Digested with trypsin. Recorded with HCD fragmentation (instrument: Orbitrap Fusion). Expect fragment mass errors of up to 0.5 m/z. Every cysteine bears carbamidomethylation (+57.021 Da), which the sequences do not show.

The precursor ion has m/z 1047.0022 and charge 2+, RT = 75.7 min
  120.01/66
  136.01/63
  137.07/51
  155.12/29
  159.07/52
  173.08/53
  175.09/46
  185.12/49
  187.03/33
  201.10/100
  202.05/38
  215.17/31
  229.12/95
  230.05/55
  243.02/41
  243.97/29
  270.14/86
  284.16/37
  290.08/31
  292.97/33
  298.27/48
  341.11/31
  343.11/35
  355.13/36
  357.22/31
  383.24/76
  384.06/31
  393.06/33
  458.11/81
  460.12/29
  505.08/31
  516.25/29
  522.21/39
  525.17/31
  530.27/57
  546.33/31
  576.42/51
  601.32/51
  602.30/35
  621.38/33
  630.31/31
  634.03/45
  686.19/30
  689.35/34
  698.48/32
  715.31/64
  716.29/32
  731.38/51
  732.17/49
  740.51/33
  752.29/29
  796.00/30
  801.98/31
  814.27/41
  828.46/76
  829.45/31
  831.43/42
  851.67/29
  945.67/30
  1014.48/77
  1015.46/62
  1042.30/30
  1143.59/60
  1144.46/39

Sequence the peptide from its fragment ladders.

The neutral mass calculated from the precursor m/z 1047.0022 and charge 2+ is 2091.990 Da.

y ladder from the C-terminus, baseline water + proton = 19.018:
y 155.12: +136.10 = a gap (residues unknown)
y 270.14: +115.02 = D
y 383.24: +113.10 = L/I
y 530.27: +147.03 = F
y 601.32: +71.05 = A
y 715.31: +113.99 = N
y 828.46: +113.15 = L/I
y 1014.48: +186.02 = W
y 1143.59: +129.11 = E
Final y -> MH+: 949.41 = a gap (residues unknown)

Here is the b series, read from the N-terminus and starting from a proton (1.007):
b2 229.12: +228.11 = tentatively D + L/I, or E + V, or M + P, or N + N, order unknown
b3 343.11: +113.99 = N
b4 458.11: +115.00 = D
b5 621.38: +163.27 = Y

Joining the ladders at b 621.38 and y 1143.59: 329.03 = a gap (residues unknown)

That gives (228.11 Da)NDY(329.03 Da)EWLNAFLD(136.10 Da); these steps do not settle the rest. L = Leu or Ile.

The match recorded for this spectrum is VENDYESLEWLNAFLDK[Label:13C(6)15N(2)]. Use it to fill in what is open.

Gap 228.11 -> VE (228.111)
Gap 329.03 -> ESL (329.159)
Gap 136.10 -> K[Label:13C(6)15N(2)] (136.109)
Peptide mass: 2091.988 Da (calculated).

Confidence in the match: 0.99
Fragment annotation:
120.01 imm. F
136.01 imm. Y
155.12 y1
159.07 imm. W
201.10 a2
229.12 b2
270.14 y2
343.11 b3
383.24 y3
458.11 b4
530.27 y4
601.32 y5
621.38 b5
715.31 y6
716.29 y6 iso1
828.46 y7
829.45 y7 iso1
1014.48 y8
1015.46 y8 iso1
1143.59 y9
1144.46 y9 iso1